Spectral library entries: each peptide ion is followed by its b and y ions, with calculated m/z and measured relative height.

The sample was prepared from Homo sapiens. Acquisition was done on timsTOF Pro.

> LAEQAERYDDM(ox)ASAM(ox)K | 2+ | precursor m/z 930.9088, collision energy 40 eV
314.171 55 b3
365.185 64 y3
452.217 42 y4
523.254 18 y5
670.290 100 y6
785.317 32 y7
798.410 26 b7
961.474 69 b8
1191.528 66 b10

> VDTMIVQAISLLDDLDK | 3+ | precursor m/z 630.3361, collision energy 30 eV
215.103 93 b2
262.140 53 y2
375.224 99 y3
447.191 79 b4
490.251 43 y4
560.275 68 b5
605.278 65 y5
615.832 100 y11++
659.343 58 b6
718.362 35 y6
787.402 32 b7
787.429 24 y14++
831.446 55 y7
858.439 49 b8
918.478 62 y8
1031.562 36 y9
1102.599 41 y10
1230.658 52 y11

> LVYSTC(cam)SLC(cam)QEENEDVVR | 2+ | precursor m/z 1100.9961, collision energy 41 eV
488.283 56 y4
564.303 68 b5
617.325 44 y5
731.368 38 y6
811.365 26 b7
860.411 28 y7
924.450 100 b8
1277.543 6 y10
1470.624 28 b12
1477.659 26 y12

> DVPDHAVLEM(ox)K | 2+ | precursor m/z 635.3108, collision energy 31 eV
294.148 98 y2
423.191 30 y3
536.275 100 y4
564.241 39 b5
635.278 66 b6
635.343 26 y5
706.380 74 y6
734.347 32 b7
843.439 28 y7
847.431 55 b8
958.466 25 y8
976.473 70 b9
1055.519 28 y9

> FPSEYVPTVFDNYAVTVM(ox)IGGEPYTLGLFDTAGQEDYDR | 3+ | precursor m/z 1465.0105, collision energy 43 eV
624.266 38 b5
697.279 48 y5
723.335 100 b6
882.359 41 y7
921.435 72 b8
1316.539 6 y11
1332.610 44 y24++
1382.145 96 y25++
1700.776 62 y15

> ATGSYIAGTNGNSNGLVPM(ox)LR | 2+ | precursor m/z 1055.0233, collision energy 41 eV
435.238 49 y3
480.209 100 b5
532.291 96 y4
593.293 87 b6
631.360 37 y5
664.330 65 b7
801.465 59 y7
822.399 50 b9
915.508 7 y8
936.442 33 b10
1002.540 38 y9

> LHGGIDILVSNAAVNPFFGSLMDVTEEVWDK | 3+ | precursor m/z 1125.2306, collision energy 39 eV
448.219 62 y3
547.287 72 y4
595.830 80 b12++
631.349 85 b13++
680.883 71 b14++
706.388 32 b7
737.904 77 b15++
950.445 62 y16++
1005.526 71 b20++
1005.573 25 b10
1007.467 69 y17++
1092.520 45 y19++
1127.588 100 b22++
1251.556 18 y10

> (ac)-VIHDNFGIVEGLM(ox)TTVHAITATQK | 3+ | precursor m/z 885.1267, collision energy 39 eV
376.219 97 y3
435.246 82 y8++
447.256 55 y4
484.780 66 y9++
548.304 22 y5
585.828 73 y11++
661.388 65 y6
732.425 16 y7
742.366 100 b13++
792.890 70 b14++
825.389 88 b7
869.484 35 y8
938.473 38 b8
1053.538 38 b19++
1170.648 72 y11
1190.104 55 b22++
1223.605 76 b11

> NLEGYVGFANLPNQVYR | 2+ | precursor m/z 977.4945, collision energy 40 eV
228.134 38 b2
338.182 38 y2
357.177 30 b3
414.198 33 b4
437.251 41 y3
565.309 22 y4
577.262 62 b5
676.330 43 b6
679.352 30 y5
733.352 48 b7
776.405 100 y6
880.420 20 b8
889.489 32 y7
951.457 39 b9
1003.532 25 y8
1065.500 20 b10
1074.569 25 y9
1178.584 14 b11
1221.637 26 y10
1278.659 29 y11
1377.727 9 y12
1389.680 16 b13

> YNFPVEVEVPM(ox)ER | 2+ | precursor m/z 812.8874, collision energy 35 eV
425.182 78 b3
451.197 71 y3
522.235 81 b4
548.250 49 y4
621.303 75 b5
647.318 13 y5
750.346 49 b6
776.361 100 y6
849.414 20 b7
875.429 49 y7
1004.472 20 y8
1077.525 66 b9
1103.540 46 y9
1200.593 37 y10

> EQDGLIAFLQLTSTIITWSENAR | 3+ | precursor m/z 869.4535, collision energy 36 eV
258.108 82 b2
360.199 44 y3
488.746 85 y8++
489.242 51 y4
543.241 38 b5
545.288 71 y9++
576.274 100 y5
639.328 24 y11++
656.325 62 b6
727.362 65 b7
762.353 47 y6
863.401 67 y7
866.965 62 y15++
874.430 31 b8
976.485 7 y8
987.515 14 b9
1089.569 34 y9
1277.648 62 y11

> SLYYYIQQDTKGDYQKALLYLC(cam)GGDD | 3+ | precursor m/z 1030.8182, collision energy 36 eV
306.093 33 y3
363.115 91 y4
523.145 100 y5
527.250 35 b4
636.229 31 y6
690.313 35 b5
730.856 51 b12++
788.370 33 b13++
799.293 28 y7
803.397 18 b6
912.377 20 y8
958.957 22 y17++
1025.461 53 y9
1033.497 39 b17++
1090.039 35 b18++
1144.529 25 y20++
1146.581 27 b19++
1228.113 63 b20++
1364.670 21 b22++

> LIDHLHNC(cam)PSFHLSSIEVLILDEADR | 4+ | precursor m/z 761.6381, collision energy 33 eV
342.202 55 b3
361.183 24 y3
416.214 71 y7++
479.261 34 b4
490.226 100 y4
522.290 14 y9++
592.345 37 b5
605.253 97 y5
718.337 75 y6
831.421 48 y7
843.447 73 b7
879.923 41 b15++
936.465 66 b16++
944.505 50 y8
1000.986 80 b17++
1043.573 7 y9
1050.520 45 b18++
1107.062 49 b19++
1163.604 18 b20++

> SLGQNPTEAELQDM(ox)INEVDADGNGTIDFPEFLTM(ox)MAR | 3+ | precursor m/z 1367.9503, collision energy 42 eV
377.197 51 y3
500.246 43 b5
556.267 42 y9++
597.299 30 b6
625.280 36 y5
629.802 69 y10++
698.347 26 b7
738.364 22 y6
822.892 92 y14++
827.389 64 b8
885.432 45 y7
898.427 20 b9
908.424 64 y16++
1001.456 77 y18++
1014.475 100 y8
1027.469 85 b10
1058.969 46 y19++
1108.504 43 y20++
1111.527 42 y9
1230.046 63 y22++
1268.612 24 b12